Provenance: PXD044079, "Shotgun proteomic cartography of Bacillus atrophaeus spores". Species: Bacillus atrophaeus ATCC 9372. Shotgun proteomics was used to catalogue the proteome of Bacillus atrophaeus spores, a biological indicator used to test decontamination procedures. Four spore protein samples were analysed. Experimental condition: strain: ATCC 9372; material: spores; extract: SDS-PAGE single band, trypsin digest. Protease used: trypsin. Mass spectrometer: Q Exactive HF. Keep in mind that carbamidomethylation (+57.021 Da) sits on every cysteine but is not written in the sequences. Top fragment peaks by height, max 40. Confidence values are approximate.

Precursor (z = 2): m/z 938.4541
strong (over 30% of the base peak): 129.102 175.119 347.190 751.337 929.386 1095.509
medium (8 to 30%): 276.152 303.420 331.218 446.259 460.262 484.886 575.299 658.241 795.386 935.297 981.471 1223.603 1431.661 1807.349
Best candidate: FTEGAFKNWGYEVAEK
Chance of being right: 99%
Not ruled out: none close
Modified residues: none
Calculated mass: 1874.8839 Da
Matched intensity: 43%
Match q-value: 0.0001
Residues the ladder does not order: F1-F6, G10-Y11, E15-K16
Marked peaks:
y1-H2O	129.102
y2	276.152
y3	347.190
y4	446.259
y5	575.299
y7	795.386
y8	981.471
y9	1095.509
y10	1223.603